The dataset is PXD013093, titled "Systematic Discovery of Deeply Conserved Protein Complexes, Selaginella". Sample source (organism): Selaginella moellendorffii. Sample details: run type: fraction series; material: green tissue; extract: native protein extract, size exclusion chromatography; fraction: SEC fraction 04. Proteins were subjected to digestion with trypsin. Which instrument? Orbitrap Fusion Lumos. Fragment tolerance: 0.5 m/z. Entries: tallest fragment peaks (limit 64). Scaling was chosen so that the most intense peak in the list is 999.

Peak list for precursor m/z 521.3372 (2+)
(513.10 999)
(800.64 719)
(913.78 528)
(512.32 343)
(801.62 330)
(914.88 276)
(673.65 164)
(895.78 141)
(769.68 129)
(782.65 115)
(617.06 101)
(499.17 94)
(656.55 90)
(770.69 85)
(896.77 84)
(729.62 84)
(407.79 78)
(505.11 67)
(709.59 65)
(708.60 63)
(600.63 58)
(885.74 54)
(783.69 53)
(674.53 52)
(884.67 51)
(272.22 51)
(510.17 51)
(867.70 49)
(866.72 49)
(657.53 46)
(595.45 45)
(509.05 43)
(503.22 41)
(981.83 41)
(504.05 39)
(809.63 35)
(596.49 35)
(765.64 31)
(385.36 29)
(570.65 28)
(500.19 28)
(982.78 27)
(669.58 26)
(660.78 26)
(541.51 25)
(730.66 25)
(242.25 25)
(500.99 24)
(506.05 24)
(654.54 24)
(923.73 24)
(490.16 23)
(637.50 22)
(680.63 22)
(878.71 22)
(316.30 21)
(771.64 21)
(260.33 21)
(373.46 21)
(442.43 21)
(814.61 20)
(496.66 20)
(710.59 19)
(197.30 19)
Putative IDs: {"KIAENLLLK": "99%"}
Modifications: none | Chemical formula: C48H88N12O13 | Calculated monoisotopic mass: 1040.6594 Da | Error: +0.4 ppm | Matched intensity: 48% | Precursor neutral mass: 1040.660 Da
Peak annotations: y7 at 800.64 | y8 at 913.78 | prec-18^2 at 512.32 | y7 iso1 at 801.62 | y8 iso1 at 914.88 | b8 at 895.78 | b7 at 782.65 | b8 iso1 at 896.77 | y6 at 729.62 | y5 at 600.63 | a8 at 867.70 | b7-17 at 765.64 | b6 at 669.58 | y6 iso1 at 730.66 | b8-17 at 878.71 | y2 at 260.33 | y3 at 373.46 | b4 at 442.43